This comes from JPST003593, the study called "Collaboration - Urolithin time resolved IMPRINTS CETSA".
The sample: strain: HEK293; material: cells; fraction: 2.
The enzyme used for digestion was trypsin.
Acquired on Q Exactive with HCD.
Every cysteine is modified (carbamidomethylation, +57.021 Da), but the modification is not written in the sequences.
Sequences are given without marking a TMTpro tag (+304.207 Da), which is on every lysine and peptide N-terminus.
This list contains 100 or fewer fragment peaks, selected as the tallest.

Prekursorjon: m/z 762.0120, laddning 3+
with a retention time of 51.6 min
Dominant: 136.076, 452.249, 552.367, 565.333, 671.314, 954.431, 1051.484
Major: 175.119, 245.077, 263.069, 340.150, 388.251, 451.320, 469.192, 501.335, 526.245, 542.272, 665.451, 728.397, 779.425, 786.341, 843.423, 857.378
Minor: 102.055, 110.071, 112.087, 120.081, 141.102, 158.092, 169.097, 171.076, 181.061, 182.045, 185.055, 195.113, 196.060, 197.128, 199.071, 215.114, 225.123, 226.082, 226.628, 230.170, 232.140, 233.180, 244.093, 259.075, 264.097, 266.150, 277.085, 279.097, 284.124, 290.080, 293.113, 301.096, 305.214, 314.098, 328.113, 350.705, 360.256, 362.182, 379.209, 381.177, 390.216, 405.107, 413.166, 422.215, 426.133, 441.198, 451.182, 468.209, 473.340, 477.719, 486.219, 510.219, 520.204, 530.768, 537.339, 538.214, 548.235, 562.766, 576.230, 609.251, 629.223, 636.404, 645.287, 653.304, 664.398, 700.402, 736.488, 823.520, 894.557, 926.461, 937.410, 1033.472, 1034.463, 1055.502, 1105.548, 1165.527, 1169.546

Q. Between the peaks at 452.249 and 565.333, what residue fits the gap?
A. The residue mass of leucine or isoleucine (L/I) is 113.084, which matches the gap of 113.084.

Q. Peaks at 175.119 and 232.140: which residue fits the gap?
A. Spacing 57.021 -> glycine (G), residue mass 57.021.

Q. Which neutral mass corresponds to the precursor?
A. That works out to 2283.014 Da: (m/z − 1.00728) × 3.

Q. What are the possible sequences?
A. {"M(ox)LYDM(ox)ENPPADEYFGR": "99%"}

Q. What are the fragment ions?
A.
* 102.055 = immonium E
* 112.087 = immonium R-NH3
* 120.081 = immonium F
* 136.076 = immonium Y
* 141.102 = internal PA-CO
* 158.092 = y1-NH3
* 169.097 = internal PA
* 175.119 = y1
* 195.113 = internal PP
* 215.114 = y2-NH3
* 226.082 = internal EN-H2O
* 232.140 = y2
* 244.093 = internal EN
* 245.077 = internal DE
* 259.075 = internal M(ox)E-H2O
* 263.069 = internal DM(ox)
* 266.150 = internal PPA
* 277.085 = internal M(ox)E
* 279.097 = internal YD
* 284.124 = internal PAD
* 293.113 = internal EY
* 305.214 = cleaved tag
* 362.182 = y3-NH3
* 379.209 = y3
* 381.177 = internal PPAD
* 413.166 = internal PADE
* 426.133 = internal YDM(ox)
* 452.249 = b1
* 477.719 = y8++
* 501.335 = b2-CH4SO
* 510.219 = internal PPADE
* 526.245 = y9++
* 537.339 = a2
* 542.272 = y4
* 565.333 = b2
* 576.230 = internal PADEY
* 653.304 = y5-H2O
* 664.398 = b3-CH4SO
* 671.314 = y5
* 700.402 = a3
* 728.397 = b3
* 779.425 = b4-CH4SO
* 786.341 = y6
* 843.423 = b4
* 857.378 = y7
* 926.461 = b5-CH4SO
* 937.410 = y8-NH3
* 954.431 = y8
* 1033.472 = y9-H2O
* 1034.463 = y9-NH3
* 1051.484 = y9
* 1055.502 = b6-CH4SO
* 1165.527 = y10
* 1169.546 = b7-CH4SO

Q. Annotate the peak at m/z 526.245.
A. m/z: 526.245 | Ion: y9++ | Description: the last 9 residues (PPADEYFGR), charge 2+